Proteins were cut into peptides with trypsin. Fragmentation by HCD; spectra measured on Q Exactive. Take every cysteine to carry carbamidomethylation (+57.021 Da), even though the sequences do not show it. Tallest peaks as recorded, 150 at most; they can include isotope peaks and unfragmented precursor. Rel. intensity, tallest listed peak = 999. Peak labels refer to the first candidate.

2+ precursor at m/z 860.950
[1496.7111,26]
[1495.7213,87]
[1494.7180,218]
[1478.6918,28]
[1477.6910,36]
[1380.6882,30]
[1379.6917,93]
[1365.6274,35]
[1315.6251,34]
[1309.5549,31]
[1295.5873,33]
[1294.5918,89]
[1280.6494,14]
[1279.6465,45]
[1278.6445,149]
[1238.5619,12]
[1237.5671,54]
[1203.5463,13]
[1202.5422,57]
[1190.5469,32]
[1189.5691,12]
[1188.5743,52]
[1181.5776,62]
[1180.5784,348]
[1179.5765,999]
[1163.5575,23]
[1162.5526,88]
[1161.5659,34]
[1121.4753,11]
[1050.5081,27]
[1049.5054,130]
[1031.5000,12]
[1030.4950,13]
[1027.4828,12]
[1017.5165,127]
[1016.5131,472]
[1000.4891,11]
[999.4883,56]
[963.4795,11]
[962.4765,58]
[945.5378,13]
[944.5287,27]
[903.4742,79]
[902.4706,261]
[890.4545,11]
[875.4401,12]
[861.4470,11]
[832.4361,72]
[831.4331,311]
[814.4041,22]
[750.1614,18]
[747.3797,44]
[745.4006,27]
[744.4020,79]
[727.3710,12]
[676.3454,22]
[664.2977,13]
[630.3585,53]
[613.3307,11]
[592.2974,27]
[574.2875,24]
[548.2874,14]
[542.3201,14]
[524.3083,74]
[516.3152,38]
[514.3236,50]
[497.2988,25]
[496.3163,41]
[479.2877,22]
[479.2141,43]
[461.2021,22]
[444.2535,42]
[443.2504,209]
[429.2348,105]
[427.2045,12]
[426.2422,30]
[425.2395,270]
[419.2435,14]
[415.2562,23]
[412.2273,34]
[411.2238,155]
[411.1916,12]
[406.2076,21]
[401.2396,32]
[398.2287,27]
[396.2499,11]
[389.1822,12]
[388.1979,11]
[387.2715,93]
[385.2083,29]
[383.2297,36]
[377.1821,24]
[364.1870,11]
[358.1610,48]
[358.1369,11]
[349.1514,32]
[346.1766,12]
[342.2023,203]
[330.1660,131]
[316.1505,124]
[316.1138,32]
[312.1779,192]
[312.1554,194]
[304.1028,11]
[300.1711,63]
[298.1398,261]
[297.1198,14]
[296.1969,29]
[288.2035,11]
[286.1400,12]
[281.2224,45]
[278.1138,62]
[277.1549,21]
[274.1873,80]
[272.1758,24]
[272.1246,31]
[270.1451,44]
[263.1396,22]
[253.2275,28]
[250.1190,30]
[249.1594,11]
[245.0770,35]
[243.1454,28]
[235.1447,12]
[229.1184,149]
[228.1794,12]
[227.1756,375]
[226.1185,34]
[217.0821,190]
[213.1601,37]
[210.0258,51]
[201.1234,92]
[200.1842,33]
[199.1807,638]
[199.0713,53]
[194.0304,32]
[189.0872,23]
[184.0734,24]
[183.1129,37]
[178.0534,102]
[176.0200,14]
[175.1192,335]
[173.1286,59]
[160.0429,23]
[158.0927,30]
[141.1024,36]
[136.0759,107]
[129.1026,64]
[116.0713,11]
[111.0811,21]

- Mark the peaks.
  imm. Y (136.0759); y1-NH3 (158.0927); internal TV-CO (173.1286); y1 (175.1192); internal TV-H2O (183.1129); internal DT-CO (189.0872); internal DT-H2O (199.0713); a2 (199.1807); a2 13C (200.1842); internal TV (201.1234); internal LV (213.1601); internal DT (217.0821); b2 (227.1756); b2 13C (228.1794); internal VY-CO (235.1447); internal YN-CO (250.1190); internal VY (263.1396); y2 (274.1873); internal YN (278.1138); internal DTV-H2O (298.1398); internal IDT-H2O (312.1554); internal DTV (316.1505); internal IDT (330.1660); b3 (342.2023); internal TVY-H2O (346.1766); internal YNA (349.1514); internal NNE (358.1369); internal TVY (364.1870); internal VYN (377.1821); y3 (387.2715); a4 (415.2562); b4-H2O (425.2395); b4-H2O 13C (426.2422); internal IDTV (429.2348); b4 (443.2504); b4 13C (444.2535); internal DTVY (479.2141); a5 (514.3236); y4 (516.3152); b5-H2O (524.3083); b5 (542.3201); y5-NH3 (613.3307); y5 (630.3585); y6-NH3 (727.3710); y6 (744.4020); y6 13C (745.4006); y7-NH3 (814.4041); y7 (831.4331); y7 13C (832.4361); b8 (890.4545); y8 (902.4706); y8 13C (903.4742); y9-NH3 (999.4883); y9-NH3 13C (1000.4891); y9 (1016.5131); y9 13C (1017.5165); y10-H2O (1161.5659); y10-NH3 (1162.5526); y10-NH3 13C (1163.5575); y10 (1179.5765); y10 13C (1180.5784); y10 13C2 (1181.5776); y11 (1278.6445); y11 13C (1279.6465); y11 13C2 (1280.6494); y12 (1379.6917); y12 13C (1380.6882); y13-NH3 (1477.6910); y13-NH3 13C (1478.6918); y13 (1494.7180); y13 13C (1495.7213)

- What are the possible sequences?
  1. IIDTVYNASNNELVR (confidence 0.99)
Looks chimeric with: LDEAGGMSSQAQEMLR, 2+, precursor 861.89. Ions: b2 (229.1184); y2 (288.2035); b3 (358.1610); y3 (419.2435); y4 (548.2874); y5 (676.3454); y6 (747.3797); y7 (875.4401); y8 (962.4765); y9 (1049.5054); y11 (1237.5671); y12 (1294.5918); y13 (1365.6274)